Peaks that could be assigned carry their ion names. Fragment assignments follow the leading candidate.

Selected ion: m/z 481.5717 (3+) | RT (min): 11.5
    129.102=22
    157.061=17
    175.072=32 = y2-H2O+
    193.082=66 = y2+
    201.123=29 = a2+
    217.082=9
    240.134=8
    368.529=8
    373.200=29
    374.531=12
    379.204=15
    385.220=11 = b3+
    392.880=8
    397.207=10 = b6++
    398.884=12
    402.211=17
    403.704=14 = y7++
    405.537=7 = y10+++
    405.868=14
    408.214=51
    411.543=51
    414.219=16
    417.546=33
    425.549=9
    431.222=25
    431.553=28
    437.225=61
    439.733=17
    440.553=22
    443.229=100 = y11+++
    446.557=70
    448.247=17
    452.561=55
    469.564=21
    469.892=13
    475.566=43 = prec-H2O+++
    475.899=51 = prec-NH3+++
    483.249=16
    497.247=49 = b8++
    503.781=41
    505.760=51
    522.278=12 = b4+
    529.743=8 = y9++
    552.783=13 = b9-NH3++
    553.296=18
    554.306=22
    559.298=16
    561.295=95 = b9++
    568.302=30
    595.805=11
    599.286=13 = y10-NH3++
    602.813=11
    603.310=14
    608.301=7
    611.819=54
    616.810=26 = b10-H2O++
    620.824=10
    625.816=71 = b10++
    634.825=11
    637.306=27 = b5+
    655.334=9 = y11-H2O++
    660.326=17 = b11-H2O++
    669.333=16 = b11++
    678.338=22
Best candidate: DIRHDRAEKESS (99%)
Calculated monoisotopic mass: 1441.6910 Da | Precursor error: +1.6 ppm | Backbone bonds with an ion: 10 of 11 | Protein match: Uncharacterized protein LOC113496134 (LOC113496134, A0A7E5VRY9) | Position in protein: 914-925 | Organism: Trichoplusia ni | Order taken from the database: A7-E8

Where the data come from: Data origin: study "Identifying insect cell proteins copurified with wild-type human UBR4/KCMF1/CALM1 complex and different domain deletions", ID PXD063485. The sample was obtained from Trichoplusia ni. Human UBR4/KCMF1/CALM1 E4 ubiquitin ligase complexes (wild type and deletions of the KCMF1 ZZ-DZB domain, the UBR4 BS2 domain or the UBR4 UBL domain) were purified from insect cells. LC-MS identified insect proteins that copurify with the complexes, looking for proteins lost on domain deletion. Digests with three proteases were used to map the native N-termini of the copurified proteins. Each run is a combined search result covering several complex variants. Sample conditions: strain: High Five cells; material: purified recombinant human UBR4/KCMF1/CALM1 complex with copurified insect proteins; extract: HisTrap affinity and size-exclusion purification. enzyme=Asp-N. The instrument was Orbitrap Exploris 480, and the fragmentation method was HCD.